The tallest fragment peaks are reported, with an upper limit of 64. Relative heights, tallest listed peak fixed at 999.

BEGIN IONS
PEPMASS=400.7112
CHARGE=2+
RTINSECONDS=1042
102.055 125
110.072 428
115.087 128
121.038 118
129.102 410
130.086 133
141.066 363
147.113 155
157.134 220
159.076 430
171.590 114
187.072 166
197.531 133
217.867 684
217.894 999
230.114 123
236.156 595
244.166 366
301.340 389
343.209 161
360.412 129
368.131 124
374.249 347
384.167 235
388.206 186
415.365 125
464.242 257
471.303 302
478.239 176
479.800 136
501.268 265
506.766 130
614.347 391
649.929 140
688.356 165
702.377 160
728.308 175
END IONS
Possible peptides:
#1 GELEQPK, high
Formula: C34H57N9O13
Precursor error: +0.3 ppm
Matched intensity: 25%
Bonds covered: 4 of 6
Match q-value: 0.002
Protein: Vacuolar protein sorting-associated protein 53 homolog (Vps53, Q8CCB4)
Position in protein: 402-408
Organism: Mus musculus
Measured neutral mass: 799.408 Da
Order not shown by the fragments: G1-E2, E4-Q5
Fragment matches:
imm. E 102.06
y1-H2O 129.10
y1-NH3 130.09
y1 147.11
a2 159.08
b2 187.07
y2 244.17
y4 501.27
y5 614.35

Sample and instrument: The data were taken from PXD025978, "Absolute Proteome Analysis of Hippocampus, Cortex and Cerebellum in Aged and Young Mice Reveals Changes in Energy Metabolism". Biological source: Mus musculus. Conditions of this sample: strain: C57BL/10J; extract: SDS lysate, MED FASP LysC and trypsin digest. The protein sample was treated with trypsin for digestion. Mass spectrometer: Q Exactive HF. Fragmentation method: HCD.